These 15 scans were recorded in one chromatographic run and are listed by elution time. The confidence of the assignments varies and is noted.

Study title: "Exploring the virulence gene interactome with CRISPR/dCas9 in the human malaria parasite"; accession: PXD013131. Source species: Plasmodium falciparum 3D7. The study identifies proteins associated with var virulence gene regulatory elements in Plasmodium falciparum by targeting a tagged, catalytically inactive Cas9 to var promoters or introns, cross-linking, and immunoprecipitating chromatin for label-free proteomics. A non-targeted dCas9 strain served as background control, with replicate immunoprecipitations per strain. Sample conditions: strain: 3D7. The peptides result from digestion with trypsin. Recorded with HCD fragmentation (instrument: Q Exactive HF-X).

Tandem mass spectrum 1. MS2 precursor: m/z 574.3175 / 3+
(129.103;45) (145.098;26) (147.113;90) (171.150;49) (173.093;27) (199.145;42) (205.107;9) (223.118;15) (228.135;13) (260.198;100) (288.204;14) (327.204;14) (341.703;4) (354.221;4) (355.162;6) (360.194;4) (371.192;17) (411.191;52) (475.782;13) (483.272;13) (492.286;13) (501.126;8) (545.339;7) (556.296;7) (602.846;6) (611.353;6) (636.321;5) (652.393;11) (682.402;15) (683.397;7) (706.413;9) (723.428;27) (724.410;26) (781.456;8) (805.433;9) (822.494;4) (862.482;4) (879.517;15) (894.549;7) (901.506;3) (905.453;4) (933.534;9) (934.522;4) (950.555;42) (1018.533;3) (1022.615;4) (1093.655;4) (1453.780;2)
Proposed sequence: TATPEQAQLVHKEIR
Match confidence: 0.99
Could also be: -
Modified residues: none | Formula: C74H125N23O24 | Mass error: +2.3 ppm
Peak annotations:
mz,ion
288.204,y2
545.339,y4
682.402,y5
341.703,y5^2
781.456,y6
894.549,y7
1022.615,y8
1093.655,y9
611.353,y10^2
724.410,y12^2
483.272,y12^3
173.093,b2
371.192,b4
602.846,y10-17^2
145.098,a2
355.162,internal PEQ

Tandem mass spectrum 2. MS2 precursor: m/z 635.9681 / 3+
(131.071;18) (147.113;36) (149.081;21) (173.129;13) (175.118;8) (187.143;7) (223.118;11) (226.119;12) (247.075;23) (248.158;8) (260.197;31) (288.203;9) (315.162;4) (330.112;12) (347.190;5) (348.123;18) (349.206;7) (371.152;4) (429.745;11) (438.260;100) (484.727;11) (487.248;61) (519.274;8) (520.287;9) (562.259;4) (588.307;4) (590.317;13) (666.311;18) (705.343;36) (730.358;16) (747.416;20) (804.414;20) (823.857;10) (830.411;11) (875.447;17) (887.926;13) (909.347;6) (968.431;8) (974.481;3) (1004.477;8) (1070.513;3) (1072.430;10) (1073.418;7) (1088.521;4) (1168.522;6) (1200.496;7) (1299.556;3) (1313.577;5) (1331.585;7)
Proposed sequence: MDTVKYSEDRYEEIK
Match confidence: 0.99
Could also be: -
Modified residues: none | Formula: C82H128N20O30S | Mass error: -0.1 ppm
Peak annotations:
mz,ion
147.113,y1
260.197,y2
666.311,y10^2
730.358,y11^2
830.411,y13^2
887.926,y14^2
247.075,b2
348.123,b3
823.857,b13^2
330.112,b3-18

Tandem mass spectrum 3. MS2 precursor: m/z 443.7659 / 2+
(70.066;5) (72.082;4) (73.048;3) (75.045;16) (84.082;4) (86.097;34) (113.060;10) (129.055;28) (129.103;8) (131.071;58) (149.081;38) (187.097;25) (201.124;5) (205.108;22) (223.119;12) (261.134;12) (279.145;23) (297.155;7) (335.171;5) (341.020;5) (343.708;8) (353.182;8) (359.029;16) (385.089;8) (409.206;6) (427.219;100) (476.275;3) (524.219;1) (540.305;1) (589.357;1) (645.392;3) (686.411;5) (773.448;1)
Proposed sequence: ISPIEISK
Match confidence: 0.90
Could also be: -
Modified residues: none | Formula: C40H71N9O13 | Mass error: +0.1 ppm
Peak annotations:
mz,ion
476.275,y4
589.357,y5
686.411,y6
343.708,y6^2
773.448,y7
201.124,b2
540.305,b5
129.103,y1-18
70.066,imm(P)
84.082,imm(K-17)
86.097,imm(L/I)

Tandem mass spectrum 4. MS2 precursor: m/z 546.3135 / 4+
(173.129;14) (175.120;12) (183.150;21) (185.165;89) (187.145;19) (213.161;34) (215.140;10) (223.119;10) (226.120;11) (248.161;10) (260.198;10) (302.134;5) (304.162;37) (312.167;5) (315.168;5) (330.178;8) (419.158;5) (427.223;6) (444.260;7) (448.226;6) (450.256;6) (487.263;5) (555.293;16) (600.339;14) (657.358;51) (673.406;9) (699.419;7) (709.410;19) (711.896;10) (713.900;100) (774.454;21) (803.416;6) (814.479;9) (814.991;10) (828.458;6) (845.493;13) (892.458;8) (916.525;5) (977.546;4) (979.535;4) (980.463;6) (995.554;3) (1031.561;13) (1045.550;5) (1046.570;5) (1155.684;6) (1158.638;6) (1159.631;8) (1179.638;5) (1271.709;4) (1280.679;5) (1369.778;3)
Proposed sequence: NKSPQPIYVNSTRPNIIIK
Match confidence: 0.90
Could also be: -
Modified residues: none | Formula: C98H164N28O28 | Mass error: -1.0 ppm
Peak annotations:
mz,ion
260.198,y2
187.145,y3^2
1155.684,y10
709.410,y12^2
814.479,y14^2
330.178,b3
427.223,b4
555.293,b5
226.120,b2-17
312.167,b3-18

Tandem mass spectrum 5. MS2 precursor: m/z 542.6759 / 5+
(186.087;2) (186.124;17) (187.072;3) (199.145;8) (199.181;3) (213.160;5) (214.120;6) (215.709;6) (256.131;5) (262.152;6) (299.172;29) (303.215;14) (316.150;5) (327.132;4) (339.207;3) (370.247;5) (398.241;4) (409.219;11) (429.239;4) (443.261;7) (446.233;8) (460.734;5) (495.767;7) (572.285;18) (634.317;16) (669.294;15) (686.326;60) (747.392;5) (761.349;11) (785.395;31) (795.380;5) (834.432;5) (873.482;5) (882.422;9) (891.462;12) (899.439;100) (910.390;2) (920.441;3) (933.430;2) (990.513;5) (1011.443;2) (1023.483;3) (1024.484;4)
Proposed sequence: LQYHM(+15.99)ANHPNDIAVVVGSITDDKR
Match confidence: 0.90
Could also be: -
Modified residues: oxidation on M5 | Formula: C116H185N35O38S | Mass error: +3.3 ppm
Peak annotations:
mz,ion
303.215,y2
634.317,y5
747.392,y6
834.432,y7
891.462,y8
446.233,y8^2
990.513,y9
495.767,y9^2
1011.443,b8
669.294,b11^2
761.349,b13^2
327.132,internal PND
Looks chimeric with: AINVNYFSR, 2+, precursor 542.28. Ions: y2 262.152, b3 299.172, b4 398.241, y3 409.219, y4 572.285, y5 686.326, y6 785.395, y7 899.439

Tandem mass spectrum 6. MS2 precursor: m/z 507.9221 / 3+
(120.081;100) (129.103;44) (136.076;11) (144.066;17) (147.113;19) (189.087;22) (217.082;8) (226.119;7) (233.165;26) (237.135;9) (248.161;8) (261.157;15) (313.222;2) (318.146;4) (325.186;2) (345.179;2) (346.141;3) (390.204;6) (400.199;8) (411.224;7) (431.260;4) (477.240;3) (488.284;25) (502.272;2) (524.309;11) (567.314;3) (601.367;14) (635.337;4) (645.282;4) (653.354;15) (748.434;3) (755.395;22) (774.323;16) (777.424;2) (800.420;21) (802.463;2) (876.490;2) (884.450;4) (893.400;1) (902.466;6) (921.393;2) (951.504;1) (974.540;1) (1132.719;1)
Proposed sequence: VHYMNEFLGGINK
Match confidence: 0.99
Could also be: -
Modified residues: none | Formula: C69H104N18O19S | Mass error: -0.1 ppm
Peak annotations:
mz,ion
147.113,y1
261.157,y2
431.260,y4
488.284,y5
601.367,y6
748.434,y7
237.135,b2
400.199,b3
645.282,b5
774.323,b6
921.393,b7
129.103,y1-18
893.400,a7
390.204,internal EFL
120.081,imm(F)
136.076,imm(Y)

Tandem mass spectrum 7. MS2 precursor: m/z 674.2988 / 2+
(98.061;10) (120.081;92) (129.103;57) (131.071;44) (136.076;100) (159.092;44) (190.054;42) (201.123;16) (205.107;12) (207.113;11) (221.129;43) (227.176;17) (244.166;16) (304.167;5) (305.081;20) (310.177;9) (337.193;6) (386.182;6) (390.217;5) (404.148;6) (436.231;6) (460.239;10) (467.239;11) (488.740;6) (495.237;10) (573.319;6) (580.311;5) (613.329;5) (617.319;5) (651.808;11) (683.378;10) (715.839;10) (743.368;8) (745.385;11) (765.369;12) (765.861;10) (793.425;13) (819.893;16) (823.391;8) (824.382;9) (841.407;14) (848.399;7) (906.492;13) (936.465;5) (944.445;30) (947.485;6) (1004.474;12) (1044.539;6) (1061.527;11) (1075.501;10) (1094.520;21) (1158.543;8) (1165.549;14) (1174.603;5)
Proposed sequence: (+42.01)-M(+15.99)DVSNYEYLR
Match confidence: 0.99
Could also be: -
Modified residues: acetylation on the N-terminus and oxidation on M1 | Formula: C58H86N14O21S | Mass error: +1.3 ppm
Peak annotations:
mz,ion
580.311,y4
743.368,y5
944.445,y7
1158.543,y9
190.054,b1
305.081,b2
404.148,b3
136.076,imm(Y)

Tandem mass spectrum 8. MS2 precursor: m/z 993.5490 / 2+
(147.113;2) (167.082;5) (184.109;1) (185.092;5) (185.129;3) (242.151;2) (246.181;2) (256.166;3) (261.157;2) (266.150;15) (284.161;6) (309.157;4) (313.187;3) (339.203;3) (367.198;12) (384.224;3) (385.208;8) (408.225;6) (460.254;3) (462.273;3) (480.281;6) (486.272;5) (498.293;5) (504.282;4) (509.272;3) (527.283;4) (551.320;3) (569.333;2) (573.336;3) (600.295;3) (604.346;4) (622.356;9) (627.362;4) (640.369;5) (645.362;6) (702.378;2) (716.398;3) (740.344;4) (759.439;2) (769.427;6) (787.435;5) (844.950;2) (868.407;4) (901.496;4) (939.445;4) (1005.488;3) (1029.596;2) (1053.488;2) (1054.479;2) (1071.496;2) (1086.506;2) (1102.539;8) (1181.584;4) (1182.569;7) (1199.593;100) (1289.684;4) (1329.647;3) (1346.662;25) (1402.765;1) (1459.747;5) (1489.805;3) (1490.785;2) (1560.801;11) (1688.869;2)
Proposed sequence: IAIGAASIMEKEDIGQIVK
Match confidence: 0.90
Could also be: -
Modified residues: none | Formula: C87H152N22O28S | Mass error: -1.6 ppm
Peak annotations:
mz,ion
147.113,y1
246.181,y2
901.496,y8
1029.596,y9
1289.684,y11
1402.765,y12
1489.805,y13
1688.869,y16
844.950,y16^2
185.129,b2

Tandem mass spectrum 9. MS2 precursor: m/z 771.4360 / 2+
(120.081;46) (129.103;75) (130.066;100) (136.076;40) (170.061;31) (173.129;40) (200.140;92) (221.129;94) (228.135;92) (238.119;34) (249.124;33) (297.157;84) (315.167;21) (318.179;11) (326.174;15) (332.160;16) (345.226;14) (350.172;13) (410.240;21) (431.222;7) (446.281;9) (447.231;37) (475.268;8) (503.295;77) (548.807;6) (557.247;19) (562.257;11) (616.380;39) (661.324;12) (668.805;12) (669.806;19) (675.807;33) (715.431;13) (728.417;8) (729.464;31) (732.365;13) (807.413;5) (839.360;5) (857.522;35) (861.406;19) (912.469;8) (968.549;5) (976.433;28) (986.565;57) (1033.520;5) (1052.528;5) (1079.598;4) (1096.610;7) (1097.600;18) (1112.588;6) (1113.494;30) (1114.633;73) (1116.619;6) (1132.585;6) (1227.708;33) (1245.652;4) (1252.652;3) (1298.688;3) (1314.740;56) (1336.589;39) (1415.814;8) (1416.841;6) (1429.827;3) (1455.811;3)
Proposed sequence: NLSIQEQLIGTIGR
Match confidence: 0.99
Could also be: -
Modified residues: none | Formula: C66H116N20O22 | Mass error: +0.1 ppm
Peak annotations:
mz,ion
345.226,y3
503.295,y5
616.380,y6
729.464,y7
857.522,y8
986.565,y9
1114.633,y10
1227.708,y11
1314.740,y12
228.135,b2
315.167,b3
1096.610,b10
968.549,y9-18
1097.600,y10-17
548.807,y10-18^2
297.157,b3-18
410.240,b4-18
200.140,a2

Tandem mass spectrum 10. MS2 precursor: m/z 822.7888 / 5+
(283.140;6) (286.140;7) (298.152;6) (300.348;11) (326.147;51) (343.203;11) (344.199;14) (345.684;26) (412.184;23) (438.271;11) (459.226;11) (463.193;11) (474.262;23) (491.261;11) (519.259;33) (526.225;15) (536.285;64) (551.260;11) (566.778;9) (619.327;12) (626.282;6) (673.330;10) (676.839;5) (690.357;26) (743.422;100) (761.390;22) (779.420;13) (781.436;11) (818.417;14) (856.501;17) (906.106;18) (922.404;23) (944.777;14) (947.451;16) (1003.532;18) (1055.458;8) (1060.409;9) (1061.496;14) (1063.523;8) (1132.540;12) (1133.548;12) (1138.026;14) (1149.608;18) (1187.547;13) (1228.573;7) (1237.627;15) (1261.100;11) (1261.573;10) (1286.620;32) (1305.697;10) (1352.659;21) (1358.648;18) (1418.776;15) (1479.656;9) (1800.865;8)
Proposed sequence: PIPNNPGAGENAFDPVFVKDDDGYDLDSFM(+15.99)IPAHYKK
Match confidence: 0.90
Could also be: -
Modified residues: oxidation on M30 | Formula: C186H269N45O59S | Mass error: -1.9 ppm
Peak annotations:
mz,ion
438.271,y3
743.422,y6
856.501,y7
1003.532,y8
1237.627,y10
619.327,y10^2
1352.659,y11
676.839,y11^2
1800.865,y15
1358.648,y23^2
906.106,y23^3
536.285,b5
690.357,b7
761.390,b8
818.417,b9
947.451,b10
1061.496,b11
1132.540,b12
519.259,b5-17
673.330,b7-17
1261.573,b13-18
283.140,internal PGAG
326.147,internal PNN
344.199,internal PVF
412.184,internal PGAGE
459.226,internal FDPV
526.225,internal PGAGEN
551.260,internal PNNPGA
1133.548,b12 iso1

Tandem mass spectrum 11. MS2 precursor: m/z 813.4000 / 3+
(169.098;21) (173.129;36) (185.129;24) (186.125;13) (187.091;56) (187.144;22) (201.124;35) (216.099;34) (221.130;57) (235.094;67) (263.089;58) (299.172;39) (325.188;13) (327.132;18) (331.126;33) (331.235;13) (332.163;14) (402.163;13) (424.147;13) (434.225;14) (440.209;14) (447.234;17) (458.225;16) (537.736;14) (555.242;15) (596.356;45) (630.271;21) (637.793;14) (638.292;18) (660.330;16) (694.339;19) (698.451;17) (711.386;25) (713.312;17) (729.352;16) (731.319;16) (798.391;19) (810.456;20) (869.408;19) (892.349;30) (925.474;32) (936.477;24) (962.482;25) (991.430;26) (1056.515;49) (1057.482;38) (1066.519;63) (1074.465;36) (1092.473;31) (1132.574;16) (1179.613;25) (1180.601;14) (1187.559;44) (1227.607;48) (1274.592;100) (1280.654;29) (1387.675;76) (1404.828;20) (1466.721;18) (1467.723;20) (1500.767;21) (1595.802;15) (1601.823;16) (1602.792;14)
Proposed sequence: ASQDLNTLEWTIGDDTERVFK
Match confidence: 0.90
Could also be: -
Modified residues: none | Formula: C106H164N28O38 | Mass error: +0.8 ppm
Peak annotations:
mz,ion
1066.519,y9
1179.613,y10
1280.654,y11
1466.721,y12
798.391,y13^2
962.482,y16^2
402.163,b4
713.312,b7-17
1467.723,y12 iso1

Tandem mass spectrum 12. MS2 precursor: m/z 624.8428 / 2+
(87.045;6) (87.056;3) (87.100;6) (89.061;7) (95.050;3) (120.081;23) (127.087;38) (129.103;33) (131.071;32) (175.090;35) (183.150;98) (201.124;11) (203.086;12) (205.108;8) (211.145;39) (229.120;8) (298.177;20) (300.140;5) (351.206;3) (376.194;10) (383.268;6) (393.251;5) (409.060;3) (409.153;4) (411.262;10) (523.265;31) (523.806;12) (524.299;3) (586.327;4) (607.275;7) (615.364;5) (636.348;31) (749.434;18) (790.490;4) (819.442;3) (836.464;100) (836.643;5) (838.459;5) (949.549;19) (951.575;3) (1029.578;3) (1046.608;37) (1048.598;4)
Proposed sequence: AMPISLLFSNR
Match confidence: 0.99
Could also be: -
Modified residues: none | Formula: C56H93N15O15S | Mass error: +1.1 ppm
Peak annotations:
mz,ion
376.194,y3
523.265,y4
636.348,y5
749.434,y6
836.464,y7
949.549,y8
1046.608,y9
523.806,y9^2
203.086,b2
300.140,b3
819.442,y7-17
1029.578,y9-17
175.090,a2
183.150,internal PI-28
201.124,internal IS
211.145,internal PI
298.177,internal PIS
411.262,internal PISL
87.056,imm(N)
120.081,imm(F)

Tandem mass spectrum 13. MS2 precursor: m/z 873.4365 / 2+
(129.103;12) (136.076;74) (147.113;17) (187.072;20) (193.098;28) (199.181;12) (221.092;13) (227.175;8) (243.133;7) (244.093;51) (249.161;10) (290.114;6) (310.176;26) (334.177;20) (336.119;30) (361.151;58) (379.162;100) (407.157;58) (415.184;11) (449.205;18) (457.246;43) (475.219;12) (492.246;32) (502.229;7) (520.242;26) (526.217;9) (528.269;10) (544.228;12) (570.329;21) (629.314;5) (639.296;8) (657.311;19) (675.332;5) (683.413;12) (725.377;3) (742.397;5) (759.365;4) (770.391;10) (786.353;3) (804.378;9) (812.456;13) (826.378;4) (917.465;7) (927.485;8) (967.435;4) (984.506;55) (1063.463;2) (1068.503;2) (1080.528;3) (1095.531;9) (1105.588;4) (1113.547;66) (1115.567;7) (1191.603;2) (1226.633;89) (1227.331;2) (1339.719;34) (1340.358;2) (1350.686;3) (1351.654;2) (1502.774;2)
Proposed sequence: ADGYIIEGDELLFYK
Match confidence: 0.99
Could also be: -
Modified residues: none | Formula: C82H120N16O26 | Mass error: +1.4 ppm
Peak annotations:
mz,ion
147.113,y1
310.176,y2
457.246,y3
570.329,y4
683.413,y5
812.456,y6
927.485,y7
984.506,y8
1113.547,y9
1226.633,y10
1339.719,y11
1502.774,y12
187.072,b2
244.093,b3
407.157,b4
520.242,b5
1063.463,b10
129.103,y1-18
1095.531,y9-18
502.229,b5-18
379.162,a4
492.246,a5
193.098,internal GY-28
199.181,internal II-28
221.092,internal GY
227.175,internal II
243.133,internal IE
334.177,internal GYI
336.119,internal DGY
415.184,internal IEGD
449.205,internal DGYI
136.076,imm(Y)

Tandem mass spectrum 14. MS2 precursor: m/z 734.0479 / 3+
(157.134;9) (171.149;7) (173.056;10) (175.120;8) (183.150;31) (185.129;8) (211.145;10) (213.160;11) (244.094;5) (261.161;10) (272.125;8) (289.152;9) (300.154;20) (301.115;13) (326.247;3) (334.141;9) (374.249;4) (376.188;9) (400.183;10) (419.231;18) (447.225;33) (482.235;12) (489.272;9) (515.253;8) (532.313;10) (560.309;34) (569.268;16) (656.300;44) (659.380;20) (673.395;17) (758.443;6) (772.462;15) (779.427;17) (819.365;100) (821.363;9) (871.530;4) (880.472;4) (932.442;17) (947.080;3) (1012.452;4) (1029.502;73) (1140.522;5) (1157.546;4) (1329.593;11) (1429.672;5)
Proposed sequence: IADFIIVVGDQPIYSSGYSR
Match confidence: 0.50
Could also be: IADFLIVVGDQPIYSSGYSR (0.50)
The I/L forms fit the peaks equally well.
Peak annotations for the first candidate:
mz,ion
175.120,y1
482.235,y4
569.268,y5
656.300,y6
819.365,y7
932.442,y8
1029.502,y9
515.253,y9^2
1157.546,y10
1329.593,y12
185.129,b2
300.154,b3
447.225,b4
560.309,b5
673.395,b6
772.462,b7
871.530,b8
1140.522,y10-17
157.134,a2
419.231,a4
532.313,a5
173.056,internal GD
183.150,internal PI-28
211.145,internal PI
213.160,internal IV
244.094,internal DQ
261.161,internal FI
272.125,internal VGD
301.115,internal GDQ
334.141,internal ADF
376.188,internal DFI
400.183,internal VGDQ
489.272,internal DFII

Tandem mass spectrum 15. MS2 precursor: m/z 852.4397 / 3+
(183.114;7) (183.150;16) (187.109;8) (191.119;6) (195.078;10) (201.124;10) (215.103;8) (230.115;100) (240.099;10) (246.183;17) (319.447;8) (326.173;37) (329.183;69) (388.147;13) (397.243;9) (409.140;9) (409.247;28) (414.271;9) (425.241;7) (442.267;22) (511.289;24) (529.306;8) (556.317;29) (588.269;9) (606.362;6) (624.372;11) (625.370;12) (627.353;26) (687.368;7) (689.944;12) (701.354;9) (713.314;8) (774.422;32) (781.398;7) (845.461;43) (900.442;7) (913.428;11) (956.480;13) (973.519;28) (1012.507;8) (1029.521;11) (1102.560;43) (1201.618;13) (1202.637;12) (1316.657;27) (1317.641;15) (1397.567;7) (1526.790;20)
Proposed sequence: TQVISLGTNDPLDVEQAFAFYVK
Match confidence: 0.99
Could also be: -
Modified residues: none | Formula: C117H179N27O37 | Mass error: +0.7 ppm
Peak annotations:
mz,ion
246.183,y2
409.247,y3
556.317,y4
627.353,y5
774.422,y6
845.461,y7
973.519,y8
1102.560,y9
1201.618,y10
1316.657,y11
1526.790,y13
230.115,b2
329.183,b3
442.267,b4
529.306,b5
1029.521,b10
956.480,y8-17
425.241,b4-17
511.289,b5-18
624.372,b6-18
1012.507,b10-17
414.271,a4
183.114,internal IS-18
187.109,internal DV-28
201.124,internal IS
215.103,internal DV
326.173,internal DPL
388.147,internal GTND